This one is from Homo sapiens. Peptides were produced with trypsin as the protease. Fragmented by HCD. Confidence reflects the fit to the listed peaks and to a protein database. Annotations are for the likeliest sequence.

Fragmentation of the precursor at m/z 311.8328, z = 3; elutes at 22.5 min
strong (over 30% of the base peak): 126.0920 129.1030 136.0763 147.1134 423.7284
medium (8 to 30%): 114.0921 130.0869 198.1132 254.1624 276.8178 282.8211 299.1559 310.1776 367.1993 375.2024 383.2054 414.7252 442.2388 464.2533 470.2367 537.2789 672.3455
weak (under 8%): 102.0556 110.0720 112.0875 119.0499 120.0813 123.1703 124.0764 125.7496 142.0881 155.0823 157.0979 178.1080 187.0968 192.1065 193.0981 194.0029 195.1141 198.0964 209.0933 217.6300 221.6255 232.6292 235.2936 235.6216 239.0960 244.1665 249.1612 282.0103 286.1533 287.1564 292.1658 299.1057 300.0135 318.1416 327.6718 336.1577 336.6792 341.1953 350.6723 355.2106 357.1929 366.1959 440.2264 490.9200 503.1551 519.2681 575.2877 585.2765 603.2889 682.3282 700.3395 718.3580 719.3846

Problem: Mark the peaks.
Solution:
147.1134,y1
310.1776,y2
367.1993,y3
464.2533,y4
232.6292,y4^2
375.2024,y6^2
423.7284,y7^2
282.8211,y7^3
341.1953,b3
470.2367,b4
235.6216,b4^2
129.1030,y1-H2O
130.0869,y1-NH3
292.1658,y2-H2O
575.2877,y5-H2O
366.1959,y6-H2O^2
414.7252,y7-H2O^2
157.0979,a2
383.2054,int PRE
440.2264,int REPG
537.2789,int PREPG
700.3395,int PREPGY
102.0556,immonium E
112.0875,immonium R-NH3
136.0763,immonium Y

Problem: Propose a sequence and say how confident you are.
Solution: SPREPGYK (prob. 0.99)